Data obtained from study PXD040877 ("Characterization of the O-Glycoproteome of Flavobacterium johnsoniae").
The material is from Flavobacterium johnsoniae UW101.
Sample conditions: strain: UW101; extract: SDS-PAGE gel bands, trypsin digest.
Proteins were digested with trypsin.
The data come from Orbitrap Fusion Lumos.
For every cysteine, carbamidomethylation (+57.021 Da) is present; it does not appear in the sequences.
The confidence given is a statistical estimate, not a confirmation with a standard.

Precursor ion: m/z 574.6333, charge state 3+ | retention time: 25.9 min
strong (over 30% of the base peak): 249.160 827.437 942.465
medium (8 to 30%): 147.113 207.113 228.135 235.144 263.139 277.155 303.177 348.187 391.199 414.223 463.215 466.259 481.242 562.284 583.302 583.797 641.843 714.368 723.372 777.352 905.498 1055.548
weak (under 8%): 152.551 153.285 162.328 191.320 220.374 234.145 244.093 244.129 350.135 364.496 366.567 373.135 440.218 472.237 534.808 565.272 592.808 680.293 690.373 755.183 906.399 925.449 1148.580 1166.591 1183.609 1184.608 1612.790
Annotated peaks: 147.11 is y1, 234.15 is y2, 348.19 is y3, 463.22 is y4, 562.28 is y5, 690.37 is y6, 827.44 is y7, 414.22 is y7^2, 942.47 is y8, 1055.55 is y9, 1183.61 is y10, 641.84 is y11^2, 723.37 is y12^2, 277.16 is b2, 440.22 is b3, 1166.59 is y10-17, 583.30 is y10-18^2, 583.80 is y10-17^2, 714.37 is y12-18^2, 249.16 is a2, 228.14 is int VQ, 235.14 is int YV-28, 263.14 is int YV, 391.20 is int YVQ, 1184.61 is y10 M+1
Suggested sequence: YIYVQLDHKVDNSK
Posterior probability: 99%
Other candidates: n/a
Elemental formula: C78H120N20O24 | Intensity explained: 70% | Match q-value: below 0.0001 | Source protein: Uncharacterized protein (Fjoh_0601, A5FMD1) | Residues: 932-945 | Species: Flavobacterium johnsoniae | Residues whose order the peaks leave open: Y1-I2